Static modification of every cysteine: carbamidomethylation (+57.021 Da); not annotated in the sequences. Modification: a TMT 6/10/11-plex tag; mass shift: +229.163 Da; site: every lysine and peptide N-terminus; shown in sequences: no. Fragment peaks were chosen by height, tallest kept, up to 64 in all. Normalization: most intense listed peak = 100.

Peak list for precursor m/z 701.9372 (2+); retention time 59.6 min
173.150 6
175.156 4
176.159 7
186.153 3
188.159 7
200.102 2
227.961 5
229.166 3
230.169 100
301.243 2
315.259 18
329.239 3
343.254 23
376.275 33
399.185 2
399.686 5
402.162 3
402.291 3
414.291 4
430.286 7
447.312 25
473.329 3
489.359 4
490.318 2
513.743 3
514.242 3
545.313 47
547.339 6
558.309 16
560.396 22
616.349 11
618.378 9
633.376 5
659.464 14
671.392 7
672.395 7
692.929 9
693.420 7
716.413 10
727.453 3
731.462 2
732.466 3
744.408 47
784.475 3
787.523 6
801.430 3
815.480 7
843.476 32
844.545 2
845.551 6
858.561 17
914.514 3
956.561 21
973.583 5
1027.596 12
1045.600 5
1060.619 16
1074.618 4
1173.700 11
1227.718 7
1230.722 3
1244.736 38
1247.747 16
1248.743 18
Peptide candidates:
- LSDAQVLAK (confidence 99%)
Elemental formula: C57[13C]8H113N13[15N]2O18
Monoisotopic mass: 1401.8597 Da
Matched intensity: 67%
Bonds covered: 8 of 8
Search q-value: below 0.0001
From protein: Replication factor C subunit 2 (RfC4, P53034)
Protein positions: 173-181
Neutral mass: 1401.860 Da
Annotation:
ion	m/z
internal-AQ	200.102
tag ion	230.169
a1+	315.259
b1+	343.254
y1+	376.275
internal-SDAQ	402.162
a2+	402.291
b2+	430.286
y2+	447.312
b3+	545.313
y3+	560.396
b4+	616.349
y4+	659.464
prec-H2O++	692.929
prec-NH3++	693.420
a5+	716.413
b5+	744.408
y5+	787.523
a6+	815.480
b6+	843.476
y6+	858.561
b7+	956.561
y7+	973.583
b8+	1027.596
y8+	1060.619

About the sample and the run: Sampled organism(s): Drosophila melanogaster. Experimental condition: material: embryos; time: 18-24 h after egg laying; extract: anti-HA immunoprecipitation; mixed conditions: BRWD3-HA IP and Oregon-R control IP, 3 replicates each. The proteins were cleaved with trypsin. Measured on Orbitrap Fusion (HCD).